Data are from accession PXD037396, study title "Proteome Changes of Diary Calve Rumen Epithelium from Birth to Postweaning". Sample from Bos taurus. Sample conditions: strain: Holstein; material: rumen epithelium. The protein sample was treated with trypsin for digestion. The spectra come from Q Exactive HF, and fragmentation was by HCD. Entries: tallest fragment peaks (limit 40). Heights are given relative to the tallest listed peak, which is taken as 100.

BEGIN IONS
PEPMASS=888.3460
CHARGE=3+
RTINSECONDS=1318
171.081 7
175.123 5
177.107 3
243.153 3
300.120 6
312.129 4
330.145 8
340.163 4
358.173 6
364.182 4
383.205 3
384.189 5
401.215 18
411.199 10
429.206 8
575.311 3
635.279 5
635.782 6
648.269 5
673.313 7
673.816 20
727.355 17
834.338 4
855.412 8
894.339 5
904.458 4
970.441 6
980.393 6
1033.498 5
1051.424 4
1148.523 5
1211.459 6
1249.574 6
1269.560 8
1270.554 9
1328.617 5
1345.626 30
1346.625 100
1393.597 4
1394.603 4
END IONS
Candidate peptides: {"C(+57.02)PQ(-17.03)HSTAEAEGATEC(+57.02)AC(+57.02)ESEHYR": 0.35, "another sequence or form": 0.65}
Neutral mass: 2662.016 Da
Matched peaks: {"y5-H2O": 673.313, "b8": 894.339, "y7": 980.393, "y8": 1051.424, "y9": 1211.459}